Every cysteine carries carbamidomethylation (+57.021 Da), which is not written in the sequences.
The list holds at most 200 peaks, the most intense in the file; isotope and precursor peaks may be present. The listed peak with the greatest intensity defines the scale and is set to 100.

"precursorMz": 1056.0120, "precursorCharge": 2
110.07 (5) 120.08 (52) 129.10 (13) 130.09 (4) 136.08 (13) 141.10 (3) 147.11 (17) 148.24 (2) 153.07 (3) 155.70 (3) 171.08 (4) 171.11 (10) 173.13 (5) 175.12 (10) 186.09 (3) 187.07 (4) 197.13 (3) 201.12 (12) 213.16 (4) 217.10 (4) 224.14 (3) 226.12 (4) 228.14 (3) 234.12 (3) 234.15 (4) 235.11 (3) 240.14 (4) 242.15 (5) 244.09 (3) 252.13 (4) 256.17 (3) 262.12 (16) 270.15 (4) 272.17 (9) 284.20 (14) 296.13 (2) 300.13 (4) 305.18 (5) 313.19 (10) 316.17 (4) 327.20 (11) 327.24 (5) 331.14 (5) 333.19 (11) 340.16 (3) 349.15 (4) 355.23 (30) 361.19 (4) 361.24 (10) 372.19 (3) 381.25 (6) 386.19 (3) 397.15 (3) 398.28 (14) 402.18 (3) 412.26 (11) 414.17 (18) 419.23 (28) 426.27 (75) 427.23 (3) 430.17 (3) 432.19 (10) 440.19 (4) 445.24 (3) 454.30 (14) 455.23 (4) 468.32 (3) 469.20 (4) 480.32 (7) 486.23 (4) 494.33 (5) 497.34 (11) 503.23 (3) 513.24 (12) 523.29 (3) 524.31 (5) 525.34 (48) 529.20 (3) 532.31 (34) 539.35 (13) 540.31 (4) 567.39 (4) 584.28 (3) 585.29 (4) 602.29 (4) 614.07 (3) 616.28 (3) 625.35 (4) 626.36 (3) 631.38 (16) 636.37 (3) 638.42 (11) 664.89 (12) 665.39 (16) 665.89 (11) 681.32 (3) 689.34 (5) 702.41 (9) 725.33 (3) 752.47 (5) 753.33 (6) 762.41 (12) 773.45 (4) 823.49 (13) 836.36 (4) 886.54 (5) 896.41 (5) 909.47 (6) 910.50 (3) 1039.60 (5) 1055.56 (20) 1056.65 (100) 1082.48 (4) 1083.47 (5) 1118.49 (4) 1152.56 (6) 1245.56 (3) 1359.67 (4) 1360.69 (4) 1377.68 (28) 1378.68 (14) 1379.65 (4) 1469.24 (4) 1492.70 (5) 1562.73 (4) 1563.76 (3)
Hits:
1) GGFSTVANPQNEFHTYTIK, probability 99%
Modified residues: none | Formula: C95H139N25O30 | Calculated mass: 2110.0120 Da | Precursor error: -1.2 ppm | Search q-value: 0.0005 | Protein match: Crh-like protein (NCU05974, Q7S222) | Protein positions: 147-165 | Observed mass: 2110.009 Da
Peak identities:
147.11 → y1
361.24 → y3
524.31 → y4
625.35 → y5
762.41 → y6
909.47 → y7
1152.56 → y9
1377.68 → y11
689.34 → y11^2
262.12 → b3
349.15 → b4
129.10 → y1-H2O
130.09 → y1-NH3
1359.67 → y11-H2O
331.14 → b4-H2O
432.19 → b5-H2O
602.29 → b7-H2O
234.12 → a3
340.16 → NPQ internal
414.17 → EFH internal
469.20 → PQNE internal
616.28 → PQNEF internal
753.33 → PQNEFH internal
110.07 → H immonium
120.08 → F immonium
136.08 → Y immonium
626.36 → y5+i
1378.68 → y11+i

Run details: Sample source (organism): Neurospora crassa. The sample: strain: FGSC 2489; genotype: wild type; medium: Vogel's salts, pre-grown on 2% sucrose; treatment: D-xylose; dose: 2 mM; time: 2 minute. The sample was digested using trypsin. What were the spectra measured on? Q Exactive.